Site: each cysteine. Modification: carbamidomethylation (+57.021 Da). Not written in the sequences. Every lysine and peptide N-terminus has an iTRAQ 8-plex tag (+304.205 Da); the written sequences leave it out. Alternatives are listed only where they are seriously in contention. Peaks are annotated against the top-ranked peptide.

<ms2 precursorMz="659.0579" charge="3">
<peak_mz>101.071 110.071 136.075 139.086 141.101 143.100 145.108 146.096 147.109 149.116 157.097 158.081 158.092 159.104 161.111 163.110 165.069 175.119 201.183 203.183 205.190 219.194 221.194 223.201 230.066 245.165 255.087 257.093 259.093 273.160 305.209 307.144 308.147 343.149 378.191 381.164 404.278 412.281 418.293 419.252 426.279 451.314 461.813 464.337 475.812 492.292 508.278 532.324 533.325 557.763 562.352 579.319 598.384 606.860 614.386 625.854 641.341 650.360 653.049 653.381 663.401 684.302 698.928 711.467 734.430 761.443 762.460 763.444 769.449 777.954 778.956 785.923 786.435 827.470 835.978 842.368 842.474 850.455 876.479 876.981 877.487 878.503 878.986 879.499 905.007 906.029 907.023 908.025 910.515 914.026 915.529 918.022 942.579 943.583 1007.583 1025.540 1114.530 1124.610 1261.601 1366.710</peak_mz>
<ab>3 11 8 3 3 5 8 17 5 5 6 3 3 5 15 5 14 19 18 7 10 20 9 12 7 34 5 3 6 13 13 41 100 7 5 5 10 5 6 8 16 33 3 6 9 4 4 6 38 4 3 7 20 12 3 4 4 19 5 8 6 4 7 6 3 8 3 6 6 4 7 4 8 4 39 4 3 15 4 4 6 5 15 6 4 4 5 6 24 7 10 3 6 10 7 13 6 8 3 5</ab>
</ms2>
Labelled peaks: 175.119 y1, 508.278 y4, 579.319 y5, 650.360 y6, 763.444 y7, 910.515 y8, 1025.540 y9, 1124.610 y10, 778.956 y11(2+), 419.252 b1, 426.279 b2(2+), 475.812 b3(2+), 533.325 b4(2+), 606.860 b5(2+), 663.401 b6(2+), 698.928 b7(2+), 734.430 b8(2+), 777.954 b9(2+), 158.092 y1-NH3, 769.449 b9-NH3(2+), 842.474 b10-H2O(2+), 653.049 prec-H2O(3+), 653.381 prec-NH3(3+), 305.209 whole tag
Possible peptides:
1) NKVDFIAASFVR 99%
Mods: only the fixed ones; Elemental formula: C77[13C]14H147N23[15N]2O23; Precursor error: +0.3 ppm; Intensity explained: 25%; Source protein: Pyruvate kinase (PK4, Q2TSW7); Protein positions: 220-231; Observed mass: 1974.152 Da; Order not fixed by the main ion series: F10-V11

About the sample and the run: In terms of species, the sample is from Phaeodactylum tricornutum. Recorded for this sample: material: cells. Proteins were cut into peptides with trypsin. MS instrument: LTQ Orbitrap Velos.